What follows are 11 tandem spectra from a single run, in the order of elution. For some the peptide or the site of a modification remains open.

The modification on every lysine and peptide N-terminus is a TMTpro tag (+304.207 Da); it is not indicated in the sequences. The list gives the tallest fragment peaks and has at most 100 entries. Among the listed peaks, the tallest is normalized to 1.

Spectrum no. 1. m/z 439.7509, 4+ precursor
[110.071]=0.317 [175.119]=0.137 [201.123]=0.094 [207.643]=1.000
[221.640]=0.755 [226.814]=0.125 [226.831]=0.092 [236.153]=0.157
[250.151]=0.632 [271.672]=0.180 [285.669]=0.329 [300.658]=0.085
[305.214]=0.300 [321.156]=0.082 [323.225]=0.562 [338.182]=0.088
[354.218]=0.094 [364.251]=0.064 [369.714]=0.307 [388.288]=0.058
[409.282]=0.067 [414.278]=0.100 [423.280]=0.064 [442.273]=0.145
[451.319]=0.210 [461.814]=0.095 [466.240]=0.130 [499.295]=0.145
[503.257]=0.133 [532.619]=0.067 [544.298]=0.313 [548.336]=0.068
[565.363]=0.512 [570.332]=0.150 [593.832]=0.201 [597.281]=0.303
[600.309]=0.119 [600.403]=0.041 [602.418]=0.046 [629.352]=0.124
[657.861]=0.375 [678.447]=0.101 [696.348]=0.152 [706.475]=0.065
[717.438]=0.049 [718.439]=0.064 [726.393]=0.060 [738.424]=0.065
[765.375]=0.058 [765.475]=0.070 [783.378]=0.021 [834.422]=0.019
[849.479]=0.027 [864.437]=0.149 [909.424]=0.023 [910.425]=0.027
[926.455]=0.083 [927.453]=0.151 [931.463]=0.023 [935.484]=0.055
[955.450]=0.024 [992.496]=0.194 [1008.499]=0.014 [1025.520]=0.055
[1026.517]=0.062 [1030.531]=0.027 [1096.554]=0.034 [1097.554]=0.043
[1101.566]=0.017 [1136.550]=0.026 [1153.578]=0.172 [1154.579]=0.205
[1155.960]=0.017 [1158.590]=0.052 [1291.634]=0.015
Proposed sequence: HQREAMTFK
Estimated confidence: very low
Peak assignments: 451.319 (y1) | 593.832 (y7++) | 657.861 (y8++) | 442.273 (b1) | 221.640 (b1++) | 570.332 (b2) | 285.669 (b2++) | 1158.590 (b7) | 414.278 (a1) | 110.071 (imm. H) | 305.214 (cleaved tag)

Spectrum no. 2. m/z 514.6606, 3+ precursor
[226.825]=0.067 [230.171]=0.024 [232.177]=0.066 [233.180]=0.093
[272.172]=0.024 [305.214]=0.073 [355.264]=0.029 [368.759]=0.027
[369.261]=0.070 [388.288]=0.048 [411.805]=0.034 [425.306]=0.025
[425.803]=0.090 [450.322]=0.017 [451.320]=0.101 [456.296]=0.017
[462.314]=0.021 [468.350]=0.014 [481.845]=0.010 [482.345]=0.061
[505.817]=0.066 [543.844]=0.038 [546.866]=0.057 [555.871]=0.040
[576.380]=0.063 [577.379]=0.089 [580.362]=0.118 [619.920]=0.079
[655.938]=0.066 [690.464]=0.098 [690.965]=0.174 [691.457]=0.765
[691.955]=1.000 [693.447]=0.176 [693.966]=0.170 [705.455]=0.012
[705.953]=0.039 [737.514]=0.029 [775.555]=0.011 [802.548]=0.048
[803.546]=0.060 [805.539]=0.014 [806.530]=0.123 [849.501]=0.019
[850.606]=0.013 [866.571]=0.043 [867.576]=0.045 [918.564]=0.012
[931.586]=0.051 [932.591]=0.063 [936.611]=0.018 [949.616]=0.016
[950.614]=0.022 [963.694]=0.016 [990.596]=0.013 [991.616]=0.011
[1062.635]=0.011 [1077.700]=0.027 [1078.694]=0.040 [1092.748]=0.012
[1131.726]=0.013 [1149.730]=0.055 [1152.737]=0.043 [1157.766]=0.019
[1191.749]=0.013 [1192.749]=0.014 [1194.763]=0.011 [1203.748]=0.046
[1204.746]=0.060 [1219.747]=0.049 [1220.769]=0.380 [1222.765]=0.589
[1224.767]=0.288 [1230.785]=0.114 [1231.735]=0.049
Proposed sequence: unassigned

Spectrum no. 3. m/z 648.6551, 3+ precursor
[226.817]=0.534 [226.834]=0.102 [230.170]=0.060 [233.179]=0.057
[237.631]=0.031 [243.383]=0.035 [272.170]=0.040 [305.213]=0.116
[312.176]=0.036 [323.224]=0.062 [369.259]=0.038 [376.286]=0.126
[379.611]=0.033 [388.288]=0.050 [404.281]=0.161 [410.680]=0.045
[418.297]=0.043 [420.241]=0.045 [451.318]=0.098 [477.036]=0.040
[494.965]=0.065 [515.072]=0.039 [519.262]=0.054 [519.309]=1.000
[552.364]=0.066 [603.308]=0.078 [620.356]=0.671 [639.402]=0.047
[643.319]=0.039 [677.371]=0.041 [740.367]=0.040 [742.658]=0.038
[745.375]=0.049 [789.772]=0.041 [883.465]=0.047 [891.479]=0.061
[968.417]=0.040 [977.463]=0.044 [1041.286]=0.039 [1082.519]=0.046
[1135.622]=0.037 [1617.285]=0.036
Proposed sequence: DWANADLNHEEAVR
Estimated confidence: high
Monoisotopic mass: 1942.9458 Da; Cleavages seen: 5 of 13; Source protein: Protein-tyrosine phosphatase 2 (Bd1204, Q6MNP0); Residues: 120-133
Peak assignments: 603.308 (y5) | 740.367 (y6) | 1082.519 (y9) | 420.241 (b1) | 977.463 (b6) | 305.213 (cleaved tag)

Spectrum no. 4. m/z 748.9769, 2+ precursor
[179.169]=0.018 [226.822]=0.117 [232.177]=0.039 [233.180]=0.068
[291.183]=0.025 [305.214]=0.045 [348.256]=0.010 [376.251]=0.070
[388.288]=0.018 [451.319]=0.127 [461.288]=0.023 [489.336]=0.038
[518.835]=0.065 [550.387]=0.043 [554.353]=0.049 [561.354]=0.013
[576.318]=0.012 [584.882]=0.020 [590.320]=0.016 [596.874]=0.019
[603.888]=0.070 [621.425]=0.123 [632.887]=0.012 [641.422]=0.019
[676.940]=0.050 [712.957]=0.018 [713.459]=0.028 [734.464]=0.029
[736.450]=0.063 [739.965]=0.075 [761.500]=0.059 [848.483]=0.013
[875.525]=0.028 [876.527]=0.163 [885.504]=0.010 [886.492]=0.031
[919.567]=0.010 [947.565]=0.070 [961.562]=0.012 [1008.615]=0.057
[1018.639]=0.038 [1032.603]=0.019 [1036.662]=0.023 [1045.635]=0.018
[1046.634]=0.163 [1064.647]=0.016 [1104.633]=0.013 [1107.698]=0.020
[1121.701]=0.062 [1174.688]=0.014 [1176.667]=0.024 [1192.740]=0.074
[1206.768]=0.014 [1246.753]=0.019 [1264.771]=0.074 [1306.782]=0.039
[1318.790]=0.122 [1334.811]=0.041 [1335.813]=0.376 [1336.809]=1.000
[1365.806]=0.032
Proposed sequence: none found

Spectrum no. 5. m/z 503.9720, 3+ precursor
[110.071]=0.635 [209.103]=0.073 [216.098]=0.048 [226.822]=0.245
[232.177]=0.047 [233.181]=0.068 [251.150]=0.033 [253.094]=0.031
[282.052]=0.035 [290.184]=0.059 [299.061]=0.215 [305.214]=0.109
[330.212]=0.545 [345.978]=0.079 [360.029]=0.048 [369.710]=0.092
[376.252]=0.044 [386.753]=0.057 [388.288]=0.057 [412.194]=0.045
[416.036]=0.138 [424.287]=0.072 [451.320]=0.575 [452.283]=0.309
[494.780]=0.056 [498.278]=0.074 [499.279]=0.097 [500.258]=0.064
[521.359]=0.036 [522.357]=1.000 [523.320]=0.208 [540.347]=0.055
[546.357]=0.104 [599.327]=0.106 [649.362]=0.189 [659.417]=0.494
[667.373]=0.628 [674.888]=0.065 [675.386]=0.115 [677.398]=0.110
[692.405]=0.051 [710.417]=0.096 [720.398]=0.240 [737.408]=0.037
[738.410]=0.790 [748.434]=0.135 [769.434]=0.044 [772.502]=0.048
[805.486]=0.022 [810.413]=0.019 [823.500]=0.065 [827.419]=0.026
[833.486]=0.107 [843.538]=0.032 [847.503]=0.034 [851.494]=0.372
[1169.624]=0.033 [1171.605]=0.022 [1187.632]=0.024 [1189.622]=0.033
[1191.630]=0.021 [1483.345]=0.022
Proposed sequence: no reliable match

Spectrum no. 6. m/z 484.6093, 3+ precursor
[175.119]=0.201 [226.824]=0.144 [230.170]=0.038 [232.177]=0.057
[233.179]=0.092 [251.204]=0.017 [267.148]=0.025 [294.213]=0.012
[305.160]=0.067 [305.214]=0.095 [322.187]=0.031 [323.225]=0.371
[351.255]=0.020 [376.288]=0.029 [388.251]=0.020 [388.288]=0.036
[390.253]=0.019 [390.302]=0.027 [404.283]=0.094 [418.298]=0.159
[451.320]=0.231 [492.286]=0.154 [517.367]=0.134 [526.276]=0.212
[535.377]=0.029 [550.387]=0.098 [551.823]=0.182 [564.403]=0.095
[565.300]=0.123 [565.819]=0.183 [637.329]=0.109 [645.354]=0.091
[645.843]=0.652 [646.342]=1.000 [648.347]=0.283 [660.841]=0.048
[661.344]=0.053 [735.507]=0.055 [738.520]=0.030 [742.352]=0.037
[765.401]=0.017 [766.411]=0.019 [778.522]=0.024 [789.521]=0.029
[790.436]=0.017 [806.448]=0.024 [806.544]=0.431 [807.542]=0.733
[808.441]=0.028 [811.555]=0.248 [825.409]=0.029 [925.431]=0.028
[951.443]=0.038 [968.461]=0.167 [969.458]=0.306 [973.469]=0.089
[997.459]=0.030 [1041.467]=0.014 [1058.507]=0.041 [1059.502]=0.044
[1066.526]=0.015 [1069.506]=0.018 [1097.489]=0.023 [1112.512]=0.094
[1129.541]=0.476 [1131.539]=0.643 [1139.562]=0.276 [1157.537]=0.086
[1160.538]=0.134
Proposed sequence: unidentified

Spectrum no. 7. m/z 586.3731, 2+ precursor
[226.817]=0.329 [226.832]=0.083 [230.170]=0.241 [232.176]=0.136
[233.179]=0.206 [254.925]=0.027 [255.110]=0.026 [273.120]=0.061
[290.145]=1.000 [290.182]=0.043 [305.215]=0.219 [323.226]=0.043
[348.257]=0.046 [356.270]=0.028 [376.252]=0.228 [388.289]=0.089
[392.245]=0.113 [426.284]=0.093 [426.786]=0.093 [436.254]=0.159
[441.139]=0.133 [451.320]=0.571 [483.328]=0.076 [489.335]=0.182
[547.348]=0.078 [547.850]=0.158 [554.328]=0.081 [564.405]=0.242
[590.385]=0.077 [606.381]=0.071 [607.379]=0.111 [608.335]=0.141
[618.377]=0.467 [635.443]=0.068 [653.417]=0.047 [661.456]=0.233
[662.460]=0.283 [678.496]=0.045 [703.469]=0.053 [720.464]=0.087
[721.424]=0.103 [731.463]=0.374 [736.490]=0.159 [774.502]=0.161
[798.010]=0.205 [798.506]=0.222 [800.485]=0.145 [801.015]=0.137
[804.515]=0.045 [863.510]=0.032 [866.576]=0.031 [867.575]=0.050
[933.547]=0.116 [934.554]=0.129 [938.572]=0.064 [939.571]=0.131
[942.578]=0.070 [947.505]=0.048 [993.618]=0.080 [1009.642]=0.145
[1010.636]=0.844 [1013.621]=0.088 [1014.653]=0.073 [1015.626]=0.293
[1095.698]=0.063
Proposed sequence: not identified

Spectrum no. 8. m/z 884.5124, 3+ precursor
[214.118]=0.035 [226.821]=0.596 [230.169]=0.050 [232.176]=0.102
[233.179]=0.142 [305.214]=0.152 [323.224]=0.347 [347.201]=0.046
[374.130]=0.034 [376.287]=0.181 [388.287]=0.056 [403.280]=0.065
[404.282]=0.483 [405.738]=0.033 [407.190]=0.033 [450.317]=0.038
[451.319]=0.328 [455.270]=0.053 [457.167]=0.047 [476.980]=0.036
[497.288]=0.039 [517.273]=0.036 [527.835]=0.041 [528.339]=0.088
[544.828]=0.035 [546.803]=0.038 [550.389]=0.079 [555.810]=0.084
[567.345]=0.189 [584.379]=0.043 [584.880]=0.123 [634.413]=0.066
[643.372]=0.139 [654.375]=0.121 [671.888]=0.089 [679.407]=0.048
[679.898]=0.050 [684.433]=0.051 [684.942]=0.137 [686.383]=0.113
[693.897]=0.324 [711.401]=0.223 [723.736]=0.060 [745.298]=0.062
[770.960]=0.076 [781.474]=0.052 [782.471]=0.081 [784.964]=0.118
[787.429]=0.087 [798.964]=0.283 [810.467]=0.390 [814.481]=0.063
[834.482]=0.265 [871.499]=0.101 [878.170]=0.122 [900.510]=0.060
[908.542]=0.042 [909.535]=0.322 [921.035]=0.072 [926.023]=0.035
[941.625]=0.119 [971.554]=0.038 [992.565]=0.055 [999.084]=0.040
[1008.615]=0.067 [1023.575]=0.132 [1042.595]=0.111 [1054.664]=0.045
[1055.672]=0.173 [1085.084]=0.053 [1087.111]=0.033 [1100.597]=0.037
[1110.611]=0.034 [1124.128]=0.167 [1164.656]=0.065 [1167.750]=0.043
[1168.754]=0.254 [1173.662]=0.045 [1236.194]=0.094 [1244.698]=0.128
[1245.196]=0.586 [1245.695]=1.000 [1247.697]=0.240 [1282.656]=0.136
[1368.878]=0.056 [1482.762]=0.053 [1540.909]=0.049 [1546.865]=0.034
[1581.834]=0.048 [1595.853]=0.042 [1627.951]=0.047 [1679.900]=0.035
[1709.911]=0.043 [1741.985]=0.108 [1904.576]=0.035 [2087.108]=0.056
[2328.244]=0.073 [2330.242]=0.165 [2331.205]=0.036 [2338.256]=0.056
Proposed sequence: none found

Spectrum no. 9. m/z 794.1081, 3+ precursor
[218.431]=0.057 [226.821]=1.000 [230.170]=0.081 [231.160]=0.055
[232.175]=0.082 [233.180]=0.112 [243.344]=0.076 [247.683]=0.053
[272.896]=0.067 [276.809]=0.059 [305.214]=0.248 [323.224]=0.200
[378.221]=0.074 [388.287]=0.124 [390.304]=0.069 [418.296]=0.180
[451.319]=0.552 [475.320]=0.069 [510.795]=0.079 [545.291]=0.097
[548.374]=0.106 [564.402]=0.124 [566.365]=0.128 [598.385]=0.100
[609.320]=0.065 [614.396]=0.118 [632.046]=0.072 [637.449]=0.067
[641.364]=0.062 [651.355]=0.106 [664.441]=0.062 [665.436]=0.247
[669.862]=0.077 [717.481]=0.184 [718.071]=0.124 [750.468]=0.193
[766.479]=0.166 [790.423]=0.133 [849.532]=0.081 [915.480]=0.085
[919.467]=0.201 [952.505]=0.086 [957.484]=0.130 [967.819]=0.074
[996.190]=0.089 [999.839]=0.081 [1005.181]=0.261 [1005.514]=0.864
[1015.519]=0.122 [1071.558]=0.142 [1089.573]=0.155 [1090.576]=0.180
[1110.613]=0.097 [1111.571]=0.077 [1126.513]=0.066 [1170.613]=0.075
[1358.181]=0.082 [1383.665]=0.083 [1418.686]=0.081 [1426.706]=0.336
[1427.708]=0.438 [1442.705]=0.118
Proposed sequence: ELNEELGIEAEVGELK
Estimated confidence: high
Monoisotopic mass: 2379.3030 Da; Cleavages seen: 7 of 15; Source protein: 8-oxo-dGTP diphosphatase (mutT, Q6MPX4); Residues: 70-85
Peak assignments: 451.319 (y1) | 564.402 (y2) | 750.468 (y4) | 849.532 (y5) | 790.423 (b4) | 919.467 (b5) | 1089.573 (b7) | 1015.519 (b6-NH3) | 1071.558 (b7-H2O) | 305.214 (cleaved tag) | 1090.576 (b7 13C)

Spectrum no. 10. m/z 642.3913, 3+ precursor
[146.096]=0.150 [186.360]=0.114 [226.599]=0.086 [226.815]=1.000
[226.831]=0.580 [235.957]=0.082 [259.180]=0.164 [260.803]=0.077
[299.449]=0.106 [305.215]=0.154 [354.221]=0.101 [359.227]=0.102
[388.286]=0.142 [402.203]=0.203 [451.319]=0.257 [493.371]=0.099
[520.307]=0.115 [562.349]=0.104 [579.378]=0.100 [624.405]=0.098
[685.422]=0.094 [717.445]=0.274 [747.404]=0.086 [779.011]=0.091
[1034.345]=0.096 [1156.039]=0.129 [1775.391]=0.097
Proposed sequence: no reliable match

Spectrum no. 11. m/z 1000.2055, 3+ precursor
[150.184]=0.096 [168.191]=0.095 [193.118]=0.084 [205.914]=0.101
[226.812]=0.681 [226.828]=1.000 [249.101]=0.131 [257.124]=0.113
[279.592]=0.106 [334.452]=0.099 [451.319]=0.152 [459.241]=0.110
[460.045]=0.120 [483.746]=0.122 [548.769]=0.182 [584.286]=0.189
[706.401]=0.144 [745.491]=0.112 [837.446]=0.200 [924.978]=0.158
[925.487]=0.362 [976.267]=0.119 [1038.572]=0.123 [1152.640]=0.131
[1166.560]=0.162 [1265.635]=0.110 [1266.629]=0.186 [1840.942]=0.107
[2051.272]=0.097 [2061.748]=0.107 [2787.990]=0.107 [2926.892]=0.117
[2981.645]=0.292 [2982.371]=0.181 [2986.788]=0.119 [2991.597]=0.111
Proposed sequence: QSSVMEEAVQQLNVIISGNTDK
Estimated confidence: high
Monoisotopic mass: 2997.5938 Da; Cleavages seen: 7 of 21; Source protein: Chemotaxis protein (mcp, Q6MIG6); Residues: 488-509
Peak assignments: 451.319 (y1) | 925.487 (y6) | 1038.572 (y7) | 706.401 (b4) | 837.446 (b5) | 1166.560 (b8) | 1265.635 (b9)

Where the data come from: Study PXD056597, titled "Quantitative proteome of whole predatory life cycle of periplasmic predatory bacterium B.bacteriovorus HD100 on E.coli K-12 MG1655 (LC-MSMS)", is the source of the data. Organism(s): Bdellovibrio bacteriovorus HD100. Experimental condition: strain: HD100 and K-12 MG1655; material: cell pellet; genotype: wild type; medium: Ca/HEPES buffer. The sample was digested using trypsin. Which instrument? Orbitrap Fusion Lumos.